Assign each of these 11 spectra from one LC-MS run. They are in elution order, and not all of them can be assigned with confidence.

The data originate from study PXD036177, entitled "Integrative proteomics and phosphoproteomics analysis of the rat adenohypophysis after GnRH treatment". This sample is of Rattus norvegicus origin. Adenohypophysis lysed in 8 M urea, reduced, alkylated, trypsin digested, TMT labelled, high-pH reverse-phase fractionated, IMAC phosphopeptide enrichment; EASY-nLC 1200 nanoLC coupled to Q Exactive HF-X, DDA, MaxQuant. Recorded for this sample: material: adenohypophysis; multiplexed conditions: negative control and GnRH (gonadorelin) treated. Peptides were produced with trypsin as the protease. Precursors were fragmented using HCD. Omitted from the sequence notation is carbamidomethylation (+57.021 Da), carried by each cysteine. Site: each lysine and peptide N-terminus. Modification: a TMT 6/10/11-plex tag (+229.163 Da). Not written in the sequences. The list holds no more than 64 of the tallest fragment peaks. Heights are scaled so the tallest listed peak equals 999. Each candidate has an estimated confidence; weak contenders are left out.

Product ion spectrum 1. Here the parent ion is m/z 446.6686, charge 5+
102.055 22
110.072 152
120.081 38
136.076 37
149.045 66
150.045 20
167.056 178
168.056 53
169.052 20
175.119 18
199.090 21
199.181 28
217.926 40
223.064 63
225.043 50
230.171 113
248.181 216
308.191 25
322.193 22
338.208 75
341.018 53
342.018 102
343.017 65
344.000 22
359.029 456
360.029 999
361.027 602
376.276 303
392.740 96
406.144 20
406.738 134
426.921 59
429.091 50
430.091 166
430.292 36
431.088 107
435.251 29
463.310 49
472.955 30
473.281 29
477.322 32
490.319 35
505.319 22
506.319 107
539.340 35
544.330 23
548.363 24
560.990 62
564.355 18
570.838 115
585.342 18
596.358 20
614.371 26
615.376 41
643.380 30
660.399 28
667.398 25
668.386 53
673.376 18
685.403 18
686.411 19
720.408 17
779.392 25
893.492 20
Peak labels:
- immonium H, 110.072
- whole tag, 230.171
- y1, 376.276
- b3, 544.330
- b4, 615.376
- b5-H2O, 668.386
- b5, 686.411
Leading candidate: NSLAAPPLNLPSAHLQK (confidence 0.50) / something else (confidence 0.50)

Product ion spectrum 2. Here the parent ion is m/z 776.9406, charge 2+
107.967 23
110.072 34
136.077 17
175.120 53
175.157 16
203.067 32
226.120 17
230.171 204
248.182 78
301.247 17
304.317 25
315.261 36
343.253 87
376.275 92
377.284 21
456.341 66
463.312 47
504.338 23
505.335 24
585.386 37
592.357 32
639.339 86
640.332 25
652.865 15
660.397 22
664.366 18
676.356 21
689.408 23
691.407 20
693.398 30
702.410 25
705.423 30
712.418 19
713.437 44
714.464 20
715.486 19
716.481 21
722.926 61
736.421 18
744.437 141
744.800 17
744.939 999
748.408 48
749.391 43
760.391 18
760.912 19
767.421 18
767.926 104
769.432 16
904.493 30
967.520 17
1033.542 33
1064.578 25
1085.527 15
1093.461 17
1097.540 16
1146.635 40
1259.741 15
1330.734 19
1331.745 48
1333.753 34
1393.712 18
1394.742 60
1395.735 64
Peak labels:
- whole tag, 230.171
- a1, 315.261
- b1, 343.253
- y1, 376.275
- b2, 456.341
- y2, 463.312
- b3, 585.386
- y3, 592.357
- y4, 693.398
- b4, 713.437
- parent-CH4SO^2, 744.939
- parent-H2O^2, 767.926
- y6-CH4SO, 904.493
- y7-CH4SO, 1033.542
- y7, 1097.540
Leading candidate: LIEQM(+15.99)TESK (confidence 0.99)
Mods: oxidation on M5 | Share of listed intensity explained: 55%

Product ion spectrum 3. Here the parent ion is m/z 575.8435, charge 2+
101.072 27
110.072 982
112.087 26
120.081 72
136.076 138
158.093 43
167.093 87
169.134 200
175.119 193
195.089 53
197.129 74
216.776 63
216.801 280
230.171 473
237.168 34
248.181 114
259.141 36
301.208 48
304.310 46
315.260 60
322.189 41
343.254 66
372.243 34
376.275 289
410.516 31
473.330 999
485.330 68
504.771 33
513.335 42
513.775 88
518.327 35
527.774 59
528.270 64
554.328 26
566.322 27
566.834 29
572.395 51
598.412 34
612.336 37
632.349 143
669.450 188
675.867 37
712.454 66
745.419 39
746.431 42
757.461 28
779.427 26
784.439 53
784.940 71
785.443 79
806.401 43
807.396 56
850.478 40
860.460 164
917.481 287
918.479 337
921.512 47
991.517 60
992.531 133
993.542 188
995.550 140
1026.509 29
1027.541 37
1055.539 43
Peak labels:
- immonium R-NH3, 112.087
- immonium Y, 136.076
- y1-NH3, 158.093
- y1, 175.119
- whole tag, 230.171
- y2-NH3, 259.141
- b1, 301.208
- b2, 372.243
- b3, 485.330
- parent-H2O^2, 566.834
- b4, 598.412
- b5, 712.454
- y7, 850.478
Leading candidate: AALINYTR (confidence 0.90)
Mods: only the fixed ones | Share of listed intensity explained: 16%
Further peaks fit a co-eluting peptide: ISSDLDGHPVPK/3 at m/z 575.00, with y1 376.275, y2 473.330, y3 572.395, b4 632.349, y4 669.450, b6 860.460, b7 917.481

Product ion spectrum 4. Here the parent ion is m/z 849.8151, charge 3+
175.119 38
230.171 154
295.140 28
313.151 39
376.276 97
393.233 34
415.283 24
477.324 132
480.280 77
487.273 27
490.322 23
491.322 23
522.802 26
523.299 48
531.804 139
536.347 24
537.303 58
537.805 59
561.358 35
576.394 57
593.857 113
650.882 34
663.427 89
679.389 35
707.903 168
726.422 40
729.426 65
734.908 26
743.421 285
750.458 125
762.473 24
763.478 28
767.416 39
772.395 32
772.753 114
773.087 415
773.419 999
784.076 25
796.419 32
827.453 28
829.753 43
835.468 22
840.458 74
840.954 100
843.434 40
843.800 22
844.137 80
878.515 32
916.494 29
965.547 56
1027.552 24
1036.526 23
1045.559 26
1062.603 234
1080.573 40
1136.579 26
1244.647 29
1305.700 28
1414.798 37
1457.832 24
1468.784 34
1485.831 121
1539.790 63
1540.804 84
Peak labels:
- whole tag, 230.171
- int. PSQ-H2O, 295.140
- int. PSQ, 313.151
- y1, 376.276
- b3^2, 415.283
- y2, 477.324
- y8-H2O^2, 522.802
- y8^2, 531.804
- b5^2, 536.347
- y3, 576.394
- b6^2, 593.857
- b7^2, 650.882
- y4, 663.427
- b8^2, 679.389
- b9^2, 707.903
- b10-NH3^2, 734.908
- b10^2, 743.421
- y5, 750.458
- b12^2, 835.468
- parent-NH3^3, 844.137
- y6, 878.515
- y7, 965.547
- b16-NH3^2, 1027.552
- y8, 1062.603
- b9, 1414.798
- a10, 1457.832
- b10, 1485.831
Leading candidate: KLELEDNGGAPSQSSVTK (confidence 0.99)
Mods: only the fixed ones | Share of listed intensity explained: 43%

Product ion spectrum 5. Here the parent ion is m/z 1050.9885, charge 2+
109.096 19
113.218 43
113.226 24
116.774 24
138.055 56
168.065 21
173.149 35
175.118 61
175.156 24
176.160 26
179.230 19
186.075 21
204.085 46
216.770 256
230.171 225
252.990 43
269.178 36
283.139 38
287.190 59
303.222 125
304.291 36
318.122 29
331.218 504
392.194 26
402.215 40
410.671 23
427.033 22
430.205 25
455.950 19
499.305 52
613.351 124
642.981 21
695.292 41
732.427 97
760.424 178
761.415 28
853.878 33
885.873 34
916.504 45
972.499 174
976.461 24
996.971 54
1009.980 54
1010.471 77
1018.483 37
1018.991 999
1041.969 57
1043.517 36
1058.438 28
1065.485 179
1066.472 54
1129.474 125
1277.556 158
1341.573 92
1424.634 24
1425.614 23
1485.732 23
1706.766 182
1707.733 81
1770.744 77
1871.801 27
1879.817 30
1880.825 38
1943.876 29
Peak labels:
- y1, 175.118
- whole tag, 230.171
- int. PAN, 283.139
- a1, 303.222
- y2-NH3, 318.122
- b1, 331.218
- int. PANF, 430.205
- b3, 499.305
- b4, 613.351
- y5-CH4SO, 695.292
- a5, 732.427
- b5, 760.424
- y15-CH4SO^2, 853.878
- y15^2, 885.873
- b7, 972.499
- parent-CH4SO^2, 1018.991
- parent-H2O^2, 1041.969
- b8, 1043.517
- y8, 1058.438
- y9, 1129.474
- y11-CH4SO, 1277.556
- y11, 1341.573
- y15-CH4SO, 1706.766
- y15, 1770.744
Leading candidate: TPANFPDAGLEM(+15.99)NYCR (confidence 0.90)
Mods: oxidation on M12 | Share of listed intensity explained: 66% | From protein: Plasminogen (Plg, Q01177)

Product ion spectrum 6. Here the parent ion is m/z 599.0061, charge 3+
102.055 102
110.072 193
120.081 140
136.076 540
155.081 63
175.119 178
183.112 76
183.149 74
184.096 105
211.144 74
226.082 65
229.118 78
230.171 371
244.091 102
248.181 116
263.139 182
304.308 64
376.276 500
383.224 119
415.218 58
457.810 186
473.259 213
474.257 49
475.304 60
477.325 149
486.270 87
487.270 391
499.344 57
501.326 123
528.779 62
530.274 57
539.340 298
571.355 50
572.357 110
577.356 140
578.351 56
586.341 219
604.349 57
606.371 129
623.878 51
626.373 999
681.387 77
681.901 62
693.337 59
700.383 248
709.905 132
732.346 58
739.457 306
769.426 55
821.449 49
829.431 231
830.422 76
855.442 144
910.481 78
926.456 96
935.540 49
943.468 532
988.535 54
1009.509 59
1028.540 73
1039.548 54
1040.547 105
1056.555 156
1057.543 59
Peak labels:
- immonium E, 102.055
- immonium Y, 136.076
- int. NE-H2O, 226.082
- int. DL, 229.118
- whole tag, 230.171
- int. NE, 244.091
- y1, 376.276
- b2, 473.259
- y2, 539.340
- b3, 586.341
- y3, 626.373
- b4, 700.383
- y4, 739.457
- b5, 829.431
- b6, 943.468
- b7, 1056.555
Leading candidate: QDLNENLISYK (confidence 0.99)
Mods: only the fixed ones | Share of listed intensity explained: 52%

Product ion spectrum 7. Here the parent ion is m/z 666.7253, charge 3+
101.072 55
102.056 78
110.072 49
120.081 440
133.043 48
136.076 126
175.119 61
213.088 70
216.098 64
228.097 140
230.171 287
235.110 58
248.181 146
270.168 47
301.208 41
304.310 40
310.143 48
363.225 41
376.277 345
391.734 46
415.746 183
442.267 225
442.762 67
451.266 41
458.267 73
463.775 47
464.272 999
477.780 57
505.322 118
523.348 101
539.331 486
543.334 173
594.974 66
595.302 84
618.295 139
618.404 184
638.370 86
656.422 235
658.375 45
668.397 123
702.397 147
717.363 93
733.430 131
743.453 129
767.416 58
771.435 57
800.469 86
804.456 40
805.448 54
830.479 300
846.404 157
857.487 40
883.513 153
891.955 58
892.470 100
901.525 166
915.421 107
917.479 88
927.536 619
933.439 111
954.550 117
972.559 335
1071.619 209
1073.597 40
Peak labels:
- immonium E, 102.056
- int. PD, 213.088
- whole tag, 230.171
- b1, 301.208
- int. PPD, 310.143
- y1, 376.277
- y5^2, 415.746
- y6^2, 464.272
- y2, 505.322
- b3, 543.334
- y3, 618.404
- b4, 656.422
- y4, 733.430
- b5, 743.453
- b6, 800.469
- y5, 830.479
- b7-H2O, 883.513
- b7, 901.525
- y6, 927.536
- b8-H2O, 954.550
- b8, 972.559
- b9, 1071.619
Leading candidate: ALELSGTAVPPDLEK (confidence 0.99)
Mods: only the fixed ones | Share of listed intensity explained: 55% | From protein: Probable ATP-dependent RNA helicase DDX46 (Ddx46, Q62780)

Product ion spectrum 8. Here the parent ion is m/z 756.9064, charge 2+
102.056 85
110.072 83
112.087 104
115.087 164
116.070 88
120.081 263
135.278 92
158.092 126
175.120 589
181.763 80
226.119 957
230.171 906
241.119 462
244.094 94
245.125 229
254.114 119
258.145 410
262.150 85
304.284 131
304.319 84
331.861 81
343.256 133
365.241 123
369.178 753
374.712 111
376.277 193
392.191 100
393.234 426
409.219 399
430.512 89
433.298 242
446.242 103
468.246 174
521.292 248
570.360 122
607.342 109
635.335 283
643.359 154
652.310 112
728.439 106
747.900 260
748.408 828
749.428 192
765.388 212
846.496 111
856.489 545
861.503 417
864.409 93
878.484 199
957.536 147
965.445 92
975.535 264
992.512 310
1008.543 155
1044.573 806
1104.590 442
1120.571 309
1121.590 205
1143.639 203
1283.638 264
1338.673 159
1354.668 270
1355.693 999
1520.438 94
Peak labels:
- immonium E, 102.056
- immonium R-NH3, 112.087
- immonium F, 120.081
- y1-NH3, 158.092
- y1, 175.120
- whole tag, 230.171
- y2-NH3, 245.125
- y2, 262.150
- a1, 365.241
- y3-NH3, 392.191
- b1, 393.234
- y3, 409.219
- b2, 521.292
- a3, 607.342
- b3, 635.335
- y5, 652.310
- parent-H2O^2, 747.900
- b4, 748.408
- y6, 765.388
- b5, 861.503
- y7, 878.484
- b6-H2O, 957.536
- b6, 975.535
- y8, 992.512
- b7, 1104.590
- y9, 1120.571
- b9, 1338.673
Leading candidate: YQNLLNEFSR (confidence 0.99)
Mods: only the fixed ones | Share of listed intensity explained: 46% | From protein: Unconventional myosin-Va (Myo5a, Q9QYF3)

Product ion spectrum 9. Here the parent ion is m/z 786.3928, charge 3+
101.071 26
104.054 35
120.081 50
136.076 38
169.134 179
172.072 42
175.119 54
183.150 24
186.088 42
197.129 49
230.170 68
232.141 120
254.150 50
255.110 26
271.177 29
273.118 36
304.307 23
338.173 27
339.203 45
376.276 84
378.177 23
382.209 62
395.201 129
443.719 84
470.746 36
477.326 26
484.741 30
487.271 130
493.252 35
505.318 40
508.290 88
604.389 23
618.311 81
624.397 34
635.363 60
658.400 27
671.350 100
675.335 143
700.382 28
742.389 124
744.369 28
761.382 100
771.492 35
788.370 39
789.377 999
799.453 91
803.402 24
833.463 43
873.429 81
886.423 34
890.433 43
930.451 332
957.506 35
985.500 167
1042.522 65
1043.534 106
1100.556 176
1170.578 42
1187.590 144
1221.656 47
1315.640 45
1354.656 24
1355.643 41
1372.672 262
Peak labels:
- immonium Q, 101.071
- immonium M, 104.054
- immonium Y, 136.076
- int. PV-CO, 169.134
- int. GN, 172.072
- y1, 175.119
- int. GQ, 186.088
- int. PV, 197.129
- whole tag, 230.170
- y2, 232.141
- int. PVG, 254.150
- int. GQS-H2O, 255.110
- int. GQS, 273.118
- y3-NH3, 378.177
- int. PVGQ, 382.209
- y3, 395.201
- b3, 487.271
- y4, 508.290
- b4, 618.311
- y5, 671.350
- b5, 675.335
- y6, 742.389
- a6, 761.382
- b6, 789.377
- y7, 873.429
- b7, 886.423
- y8, 930.451
- a8, 957.506
- b8, 985.500
- b9, 1042.522
- y9, 1043.534
- y10, 1100.556
- b10, 1170.578
- y11, 1187.590
- y12, 1315.640
- y13-H2O, 1354.656
- y13-NH3, 1355.643
- y13, 1372.672
Leading candidate: AADMGNPVGQSGLGMAYLYGR (confidence 0.99)
Mods: only the fixed ones | Share of listed intensity explained: 80%

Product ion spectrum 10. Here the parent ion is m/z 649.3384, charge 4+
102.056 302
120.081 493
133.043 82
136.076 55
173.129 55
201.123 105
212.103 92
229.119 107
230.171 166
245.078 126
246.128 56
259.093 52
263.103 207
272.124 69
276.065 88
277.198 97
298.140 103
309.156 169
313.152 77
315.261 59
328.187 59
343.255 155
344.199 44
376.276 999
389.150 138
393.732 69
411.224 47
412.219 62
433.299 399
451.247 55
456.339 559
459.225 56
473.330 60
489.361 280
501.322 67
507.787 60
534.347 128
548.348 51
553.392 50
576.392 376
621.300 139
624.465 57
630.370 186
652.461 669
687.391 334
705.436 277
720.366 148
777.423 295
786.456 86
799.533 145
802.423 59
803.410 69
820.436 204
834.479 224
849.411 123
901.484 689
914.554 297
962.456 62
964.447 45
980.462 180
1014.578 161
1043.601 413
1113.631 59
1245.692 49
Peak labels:
- immonium E, 102.056
- immonium C(cam), 133.043
- whole tag, 230.171
- int. GVD, 272.124
- a1, 315.261
- int. VDI, 328.187
- b1, 343.255
- y1, 376.276
- int. LDC, 389.150
- y2, 433.299
- a3, 473.330
- b3, 501.322
- y3, 534.347
- b4, 630.370
- b5, 687.391
- b6, 786.456
- y6-H2O, 802.423
- y6-NH3, 803.410
- y6, 820.436
- b7, 901.484
- y7-H2O, 962.456
- y7, 980.462
- b8, 1014.578
- b9, 1113.631
Leading candidate: ISAEGVDIVLDCLCGDNTGK (confidence 0.99)
Mods: only the fixed ones | Share of listed intensity explained: 42% | From protein: Vesicle amine transport 1-like (Vat1l, M0R3N4)
Further peaks fit a co-eluting peptide: ILPVFDEPPNPTNVEESLK/4 at m/z 649.86, with b2 456.339, y2 489.361, b3 553.392, y3 576.392, b4 652.461, y4 705.436, b5 799.533, y5 834.479, b6 914.554, b7 1043.601, y9 1245.692

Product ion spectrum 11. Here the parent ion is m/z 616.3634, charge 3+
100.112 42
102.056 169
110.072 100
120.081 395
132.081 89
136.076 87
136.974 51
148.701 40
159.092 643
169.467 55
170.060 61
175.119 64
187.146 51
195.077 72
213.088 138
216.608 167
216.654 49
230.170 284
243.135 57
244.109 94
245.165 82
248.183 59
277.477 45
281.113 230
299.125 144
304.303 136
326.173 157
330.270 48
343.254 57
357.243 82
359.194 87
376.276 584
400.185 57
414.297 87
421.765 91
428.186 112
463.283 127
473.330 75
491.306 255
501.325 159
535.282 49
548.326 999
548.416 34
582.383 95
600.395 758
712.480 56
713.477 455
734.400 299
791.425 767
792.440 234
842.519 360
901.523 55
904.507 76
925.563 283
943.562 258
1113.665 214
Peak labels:
- immonium E, 102.056
- immonium W, 159.092
- whole tag, 230.170
- int. IE, 243.135
- int. GW, 244.109
- b1, 343.254
- y4-NH3^2, 359.194
- y1, 376.276
- b2, 414.297
- a3, 473.330
- y2, 491.306
- b3, 501.325
- y3, 548.326
- b4-H2O, 582.383
- b4, 600.395
- b5, 713.477
- y4, 734.400
- y5, 791.425
- b6, 842.519
- y6, 904.507
- b7-H2O, 925.563
- b7, 943.562
- b9, 1113.665
Leading candidate: IASVIETLGWGDK (confidence 0.99)
Mods: only the fixed ones | Share of listed intensity explained: 69% | From protein: PNMA family member 8B (Pnma8b, D3ZQN3)